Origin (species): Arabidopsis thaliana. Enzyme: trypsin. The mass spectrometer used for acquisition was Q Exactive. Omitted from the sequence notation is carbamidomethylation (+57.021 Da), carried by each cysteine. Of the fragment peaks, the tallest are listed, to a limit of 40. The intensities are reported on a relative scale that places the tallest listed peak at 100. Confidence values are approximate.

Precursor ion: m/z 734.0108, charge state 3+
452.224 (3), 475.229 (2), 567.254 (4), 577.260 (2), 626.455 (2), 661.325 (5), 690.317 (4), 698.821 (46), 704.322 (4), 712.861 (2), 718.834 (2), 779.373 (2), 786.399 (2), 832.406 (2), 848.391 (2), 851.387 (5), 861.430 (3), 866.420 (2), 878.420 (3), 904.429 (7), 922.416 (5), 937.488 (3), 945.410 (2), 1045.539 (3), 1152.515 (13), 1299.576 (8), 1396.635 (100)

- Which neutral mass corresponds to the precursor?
  2199.011 Da, which is the difference m/z − 1.00728 multiplied by 3.

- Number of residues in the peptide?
  20 residues long.

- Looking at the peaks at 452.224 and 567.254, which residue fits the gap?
  Taking the difference yields 115.030, in agreement with aspartate (D), residue mass 115.027.

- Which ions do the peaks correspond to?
  452.224,y3+ +YNR
567.254,y4+ +D
704.322,y5+ +H
851.387,y6+ +F
922.416,y7+ +A
1152.515,y9+ +TE
1299.576,y10+ +F
1396.635,y11+ +P
698.821,y11++
832.406,y14++ +GPI
904.429,y16++ +SG
690.317,y11-NH3++

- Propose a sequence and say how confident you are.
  {"GFSTSGGPIPFTEAFHDYNR": "99%"}

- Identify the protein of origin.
  Myrosinase 2 (TGG2, Q9C5C2), residues 432 to 451 (shared; other genes: 4).